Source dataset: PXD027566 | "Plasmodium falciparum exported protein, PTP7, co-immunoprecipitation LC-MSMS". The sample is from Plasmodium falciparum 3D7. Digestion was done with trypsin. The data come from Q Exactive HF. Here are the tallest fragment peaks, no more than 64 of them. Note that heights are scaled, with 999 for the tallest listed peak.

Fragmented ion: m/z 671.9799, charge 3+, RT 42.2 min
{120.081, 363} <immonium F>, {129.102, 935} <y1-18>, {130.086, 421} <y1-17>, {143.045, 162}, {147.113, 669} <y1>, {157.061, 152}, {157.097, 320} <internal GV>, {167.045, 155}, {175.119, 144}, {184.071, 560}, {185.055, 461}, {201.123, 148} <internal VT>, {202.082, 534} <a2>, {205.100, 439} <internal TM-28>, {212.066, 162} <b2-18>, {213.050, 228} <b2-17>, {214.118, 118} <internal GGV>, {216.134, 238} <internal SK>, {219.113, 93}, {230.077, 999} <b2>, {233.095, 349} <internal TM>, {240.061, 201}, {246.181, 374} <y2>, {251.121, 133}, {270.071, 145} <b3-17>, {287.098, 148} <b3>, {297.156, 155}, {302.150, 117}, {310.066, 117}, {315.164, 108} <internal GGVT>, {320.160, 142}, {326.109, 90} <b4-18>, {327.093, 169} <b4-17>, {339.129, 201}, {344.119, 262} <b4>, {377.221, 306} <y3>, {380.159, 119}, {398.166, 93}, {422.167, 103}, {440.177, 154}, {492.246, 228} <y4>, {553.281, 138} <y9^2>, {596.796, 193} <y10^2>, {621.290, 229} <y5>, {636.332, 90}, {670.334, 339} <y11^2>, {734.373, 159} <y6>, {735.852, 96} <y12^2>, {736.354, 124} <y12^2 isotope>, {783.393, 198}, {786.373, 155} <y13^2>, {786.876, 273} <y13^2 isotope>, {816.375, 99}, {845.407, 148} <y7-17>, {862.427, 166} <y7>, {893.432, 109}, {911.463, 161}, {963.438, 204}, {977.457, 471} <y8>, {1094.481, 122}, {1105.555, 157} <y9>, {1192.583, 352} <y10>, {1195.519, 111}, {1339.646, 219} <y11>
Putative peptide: NDGGVTMFSKDQLEDMVK (prob. 99%)
Modifications: none
Formula: C84H136N22O31S2
Precursor mass error: -0.2 ppm
Share of listed intensity explained: 72%
Organism: Plasmodium falciparum
Measured neutral mass: 2012.918 Da
Order not fixed by the main ion series: N1-D2